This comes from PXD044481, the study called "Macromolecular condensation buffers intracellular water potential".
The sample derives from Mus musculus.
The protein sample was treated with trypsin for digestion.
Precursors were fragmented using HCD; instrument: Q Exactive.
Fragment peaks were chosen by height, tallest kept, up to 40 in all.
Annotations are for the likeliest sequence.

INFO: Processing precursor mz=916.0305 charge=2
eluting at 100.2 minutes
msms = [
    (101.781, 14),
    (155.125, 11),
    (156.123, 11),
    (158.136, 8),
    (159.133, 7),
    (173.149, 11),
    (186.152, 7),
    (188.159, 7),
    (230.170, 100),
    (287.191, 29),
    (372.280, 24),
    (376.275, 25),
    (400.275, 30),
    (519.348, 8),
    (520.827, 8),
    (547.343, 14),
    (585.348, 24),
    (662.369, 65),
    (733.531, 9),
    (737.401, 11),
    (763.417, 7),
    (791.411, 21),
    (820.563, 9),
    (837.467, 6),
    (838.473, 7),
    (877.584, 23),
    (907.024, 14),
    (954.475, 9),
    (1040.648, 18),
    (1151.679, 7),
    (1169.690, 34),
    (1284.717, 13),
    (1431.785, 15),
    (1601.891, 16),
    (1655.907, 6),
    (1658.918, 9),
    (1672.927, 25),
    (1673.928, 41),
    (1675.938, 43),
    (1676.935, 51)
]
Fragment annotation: 376.275: y1, 733.531: y2, 820.563: y3, 877.584: y4, 1040.648: y5, 520.827: y5^2, 1169.690: y6, 585.348: y6^2, 1284.717: y7, 1431.785: y8, 287.191: b1, 400.275: b2, 547.343: b3, 662.369: b4, 791.411: b5, 954.475: b6, 1151.679: y6-H2O, 372.280: a2, 519.348: a3, 763.417: a5, 907.024: precursor-H2O^2, 230.170: tag ion
Possible sequences:
1. (+229.16)-GLFDEYGSK(+229.16)K(+229.16) | near certain, 99%
Modified residues: a TMT 6/10/11-plex tag on the N-terminus, a TMT 6/10/11-plex tag on K9 and a TMT 6/10/11-plex tag on K10
Precursor error: -1.7 ppm
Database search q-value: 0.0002
From protein: Endoplasmin (Hsp90b1, P08113)
Position in protein: 396-405
Protein's organism: Mus musculus
Neutral mass: 1830.046 Da
Order taken from the database: none